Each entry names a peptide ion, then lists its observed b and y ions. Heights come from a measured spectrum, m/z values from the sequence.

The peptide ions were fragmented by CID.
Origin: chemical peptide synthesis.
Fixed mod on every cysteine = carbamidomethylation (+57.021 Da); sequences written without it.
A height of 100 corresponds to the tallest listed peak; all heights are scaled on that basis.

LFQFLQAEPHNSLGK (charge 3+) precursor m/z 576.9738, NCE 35
204.134  1 (y2)
261.160  16 (b2)
317.218  1 (y3)
328.180  1 (y6^2)
376.706  5 (y7^2)
389.218  10 (b3)
404.250  1 (y4)
441.227  5 (y8^2)
476.746  7 (y9^2)
518.293  1 (y5)
536.287  4 (b4)
540.775  9 (y10^2)
597.317  16 (y11^2)
606.314  1 (b10^2)
649.371  3 (b5)
655.352  1 (y6)
663.336  1 (b11^2)
670.852  49 (y12^2)
734.881  100 (y13^2)
752.405  6 (y7)
763.394  1 (b13^2)
777.429  2 (b6)
808.415  11 (y14^2)
848.466  4 (b7)
881.448  1 (y8)
952.485  2 (y9)
977.509  1 (b8)
1080.543  1 (y10)
1193.627  1 (y11)

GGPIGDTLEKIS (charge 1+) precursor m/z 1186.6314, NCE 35
347.229  1 (y3)
382.208  1 (b5)
476.271  1 (y4)
497.235  2 (b6)
589.356  1 (y5)
598.283  2 (b7)
690.403  4 (y6)
711.367  6 (b8)
805.430  1 (y7)
840.410  11 (b9)
862.452  4 (y8)
968.505  17 (b10)
975.536  1 (y9)
1072.589  4 (y10)
1081.589  100 (b11)
1129.610  1 (y11)

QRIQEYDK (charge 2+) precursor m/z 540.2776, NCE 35
262.140  23 (y2)
285.167  7 (b2)
328.180  2 (b5^2)
398.198  6 (y6^2)
398.251  6 (b3)
425.203  65 (y3)
467.225  12 (b7^2)
476.248  9 (y7^2)
526.310  25 (b4)
554.246  10 (y4)
655.352  73 (b5)
682.304  5 (y5)
795.388  15 (y6)
818.416  48 (b6)
933.442  100 (b7)
951.489  16 (y7)

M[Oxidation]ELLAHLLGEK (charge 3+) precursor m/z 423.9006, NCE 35
147.113  4 (y1)
167.092  1 (y3^2)
276.155  1 (y2)
277.085  10 (b2)
280.176  3 (y5^2)
333.177  12 (y3)
348.706  16 (y6^2)
356.178  18 (b6^2)
384.224  30 (y7^2)
390.169  12 (b3)
412.720  9 (b7^2)
440.766  46 (y8^2)
446.261  17 (y4)
469.262  2 (b8^2)
497.308  100 (y9^2)
497.773  100 (b9^2)
503.253  2 (b4)
559.345  17 (y5)
561.830  28 (y10^2)
562.294  28 (b10^2)
574.291  2 (b5)
696.404  3 (y6)
711.349  3 (b6)
767.441  3 (y7)
824.433  1 (b7)
880.525  1 (y8)
937.518  1 (b8)
994.539  1 (b9)

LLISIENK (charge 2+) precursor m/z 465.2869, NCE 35
147.113  1 (y1)
227.175  42 (b2)
252.145  1 (y4^2)
261.156  3 (y2)
340.259  11 (b3)
352.203  6 (y6^2)
390.198  5 (y3)
408.745  1 (y7^2)
427.292  3 (b4)
503.282  5 (y4)
540.376  2 (b5)
590.314  34 (y5)
669.418  2 (b6)
703.398  100 (y6)
783.461  1 (b7)
816.483  2 (y7)

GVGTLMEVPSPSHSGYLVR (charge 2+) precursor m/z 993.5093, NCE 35
315.166  1 (b4)
387.271  1 (y3)
428.250  1 (b5)
508.270  1 (y9^2)
550.335  1 (y4)
551.786  1 (y10^2)
559.291  1 (b6)
600.312  1 (y11^2)
607.356  2 (y5)
649.846  1 (y12^2)
688.333  3 (b7)
694.388  3 (y6)
714.367  1 (y13^2)
787.402  8 (b8)
800.377  1 (b16^2)
831.447  1 (y7)
836.430  2 (y15^2)
856.919  1 (b17^2)
884.455  2 (b9)
886.954  2 (y16^2)
906.453  1 (b18^2)
915.464  4 (y17^2)
918.479  1 (y8)
964.999  1 (y18^2)
971.487  3 (b10)
1015.532  8 (y9)
1068.539  1 (b11)
1102.564  4 (y10)
1155.571  1 (b12)
1199.617  100 (y11)
1292.630  2 (b13)
1298.685  15 (y12)
1379.662  1 (b14)
1427.728  7 (y13)
1436.684  1 (b15)
1558.768  4 (y14)
1599.747  1 (b16)
1671.852  1 (y15)
1712.831  1 (b17)
1811.900  1 (b18)

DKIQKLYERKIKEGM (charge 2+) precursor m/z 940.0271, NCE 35
336.122  1 (y3)
357.213  5 (b3)
445.261  1 (b7^2)
464.217  30 (y4)
485.272  3 (b4)
577.301  9 (y5)
577.305  9 (y9^2)
587.833  2 (b9^2)
613.367  8 (b5)
633.847  1 (y10^2)
651.880  7 (b10^2)
697.895  3 (y11^2)
705.396  10 (y6)
708.422  44 (b11^2)
726.451  10 (b6)
761.924  11 (y12^2)
772.470  58 (b12^2)
818.466  43 (y13^2)
836.991  100 (b13^2)
861.497  43 (y7)
865.502  51 (b14^2)
882.514  97 (y14^2)
889.514  8 (b7)
990.540  21 (y8)
1018.557  19 (b8)
1153.603  55 (y9)
1174.658  11 (b9)
1266.688  54 (y10)
1302.753  21 (b10)
1394.782  27 (y11)
1415.837  39 (b11)
1522.841  11 (y12)
1543.932  2 (b12)
1635.925  2 (y13)
1672.974  1 (b13)
1764.020  1 (y14)

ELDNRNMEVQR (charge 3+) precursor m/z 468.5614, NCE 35
152.092  1 (y2^2)
175.119  5 (y1)
201.627  8 (y3^2)
243.134  3 (b2)
266.148  5 (y4^2)
303.178  30 (y2)
331.668  18 (y5^2)
358.161  1 (b3)
388.690  5 (y6^2)
402.246  100 (y3)
466.740  1 (y7^2)
501.719  5 (b8^2)
523.762  14 (y8^2)
531.289  78 (y4)
551.253  1 (b9^2)
581.275  37 (y9^2)
615.283  1 (b10^2)
628.305  1 (b5)
637.817  1 (y10^2)
662.329  10 (y5)
742.348  1 (b6)
776.372  2 (y6)
873.388  1 (b7)
1002.431  1 (b8)

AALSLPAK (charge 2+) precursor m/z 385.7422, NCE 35
143.081  20 (b2)
147.113  1 (y1)
214.647  1 (y4^2)
218.150  1 (y2)
256.166  15 (b3)
258.163  1 (y5^2)
314.705  58 (y6^2)
315.203  58 (y3)
343.198  6 (b4)
350.224  4 (y7^2)
428.287  13 (y4)
456.282  5 (b5)
515.319  54 (y5)
553.334  1 (b6)
624.372  1 (b7)
628.403  100 (y6)
699.440  3 (y7)

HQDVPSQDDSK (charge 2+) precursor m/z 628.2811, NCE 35
234.145  33 (y2)
266.125  19 (b2)
349.172  3 (y3)
381.152  24 (b3)
388.675  3 (y7^2)
454.199  4 (b8^2)
464.199  14 (y4)
480.220  53 (b4)
555.228  20 (b10^2)
559.752  47 (y10^2)
577.273  36 (b5)
592.257  100 (y5)
679.289  19 (y6)
776.342  89 (y7)
792.363  9 (b7)
875.411  29 (y8)
907.390  20 (b8)
990.437  57 (y9)
1022.417  56 (b9)
1109.449  7 (b10)
1118.496  29 (y10)

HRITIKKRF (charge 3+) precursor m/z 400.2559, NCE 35
147.587  1 (b2^2)
166.086  1 (y1)
204.129  1 (b3^2)
225.645  2 (y3^2)
254.653  4 (b4^2)
289.692  10 (y4^2)
294.167  2 (b2)
311.195  6 (b5^2)
322.187  100 (y2)
346.234  4 (y5^2)
375.243  7 (b6^2)
396.758  1 (y6^2)
407.251  1 (b3)
439.290  1 (b7^2)
450.282  29 (y3)
453.300  4 (y7^2)
508.299  8 (b4)
517.341  4 (b8^2)
531.351  4 (y8^2)
578.377  17 (y4)
621.383  8 (b5)
691.461  2 (y5)
749.478  2 (b6)
877.573  1 (b7)
905.593  1 (y7)

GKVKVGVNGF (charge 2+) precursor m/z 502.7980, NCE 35
166.086  10 (y1)
186.124  41 (b2)
223.108  13 (y2)
285.192  27 (b3)
334.726  1 (b7^2)
337.151  15 (y3)
360.706  1 (y7^2)
391.748  13 (b8^2)
410.240  3 (y8^2)
413.287  18 (b4)
420.259  22 (b9^2)
436.219  3 (y4)
474.287  6 (y9^2)
512.355  14 (b5)
569.377  7 (b6)
592.309  24 (y6)
668.445  38 (b7)
720.404  58 (y7)
782.488  14 (b8)
819.472  100 (y8)
839.510  9 (b9)